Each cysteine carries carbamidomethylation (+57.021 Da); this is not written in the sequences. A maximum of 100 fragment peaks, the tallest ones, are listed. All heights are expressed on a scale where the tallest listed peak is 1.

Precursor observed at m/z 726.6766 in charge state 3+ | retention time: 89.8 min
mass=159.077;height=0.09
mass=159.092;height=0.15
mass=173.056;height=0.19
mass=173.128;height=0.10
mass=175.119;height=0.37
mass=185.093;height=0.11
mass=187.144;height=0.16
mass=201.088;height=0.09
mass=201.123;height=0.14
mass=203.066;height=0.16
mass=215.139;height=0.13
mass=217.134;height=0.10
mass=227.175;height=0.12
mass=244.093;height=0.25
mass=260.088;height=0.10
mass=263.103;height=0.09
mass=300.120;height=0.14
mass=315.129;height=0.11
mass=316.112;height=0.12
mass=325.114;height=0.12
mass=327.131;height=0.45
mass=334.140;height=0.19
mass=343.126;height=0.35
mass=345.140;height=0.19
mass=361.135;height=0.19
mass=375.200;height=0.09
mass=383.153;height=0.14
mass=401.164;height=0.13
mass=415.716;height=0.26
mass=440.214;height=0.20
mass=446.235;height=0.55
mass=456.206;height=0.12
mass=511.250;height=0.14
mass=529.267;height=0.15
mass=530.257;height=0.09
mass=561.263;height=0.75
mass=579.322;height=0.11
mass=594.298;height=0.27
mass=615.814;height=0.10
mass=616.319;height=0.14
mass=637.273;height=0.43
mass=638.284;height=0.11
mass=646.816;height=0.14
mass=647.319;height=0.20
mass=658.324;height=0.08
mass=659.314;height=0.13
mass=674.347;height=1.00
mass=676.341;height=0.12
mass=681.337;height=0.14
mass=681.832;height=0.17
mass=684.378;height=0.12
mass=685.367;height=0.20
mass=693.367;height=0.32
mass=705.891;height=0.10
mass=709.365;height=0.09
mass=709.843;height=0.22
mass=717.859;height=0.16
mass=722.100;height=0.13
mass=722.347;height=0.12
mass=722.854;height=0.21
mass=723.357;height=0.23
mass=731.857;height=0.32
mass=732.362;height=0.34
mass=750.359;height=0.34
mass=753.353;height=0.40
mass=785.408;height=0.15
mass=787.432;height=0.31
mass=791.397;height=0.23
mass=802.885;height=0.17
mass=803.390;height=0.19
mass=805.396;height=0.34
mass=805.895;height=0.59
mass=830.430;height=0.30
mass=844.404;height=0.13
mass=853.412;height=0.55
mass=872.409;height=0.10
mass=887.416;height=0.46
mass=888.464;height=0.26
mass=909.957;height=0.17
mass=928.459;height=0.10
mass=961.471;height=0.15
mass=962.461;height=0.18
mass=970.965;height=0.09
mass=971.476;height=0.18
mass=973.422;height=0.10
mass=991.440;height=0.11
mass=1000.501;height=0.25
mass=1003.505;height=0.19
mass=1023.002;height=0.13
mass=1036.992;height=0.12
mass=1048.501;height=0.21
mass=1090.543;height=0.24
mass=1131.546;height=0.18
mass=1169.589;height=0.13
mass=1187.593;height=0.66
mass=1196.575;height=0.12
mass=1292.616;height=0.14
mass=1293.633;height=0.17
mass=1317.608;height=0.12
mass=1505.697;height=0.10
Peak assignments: y1 (175.119) | y3 (375.200) | y4 (446.235) | y5 (561.263) | y6 (674.347) | y7 (787.432) | y9 (1003.505) | y10 (1090.543) | y11 (1187.593) | y11++ (594.298) | b2 (173.056) | b3 (244.093) | b4 (345.140) | b6 (529.267) | b10 (991.440) | y11-H2O (1169.589) | y20-H2O++ (1023.002) | b4-H2O (327.131) | b5-H2O (440.214) | b6-H2O (511.250) | b7-H2O (658.324) | b10-H2O (973.422) | int PSD (300.120) | int DAE (316.112) | int AFD (334.140) | int PSDT (401.164)
Assignment: DGATIAFDAEPSDTLLDAAER
ID confidence: high
Mods: none | Monoisotopic mass: 2177.0124 Da | Explained intensity: 34% | Bond coverage: 13 of 20 | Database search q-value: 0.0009 | Neutral mass: 2177.008 Da

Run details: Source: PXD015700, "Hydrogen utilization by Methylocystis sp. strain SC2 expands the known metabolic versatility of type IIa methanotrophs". Species: Methylocystis hydrogenophila. Experimental condition: strain: SC2; material: cells. The proteins underwent trypsin digestion. Instrument | Q Exactive.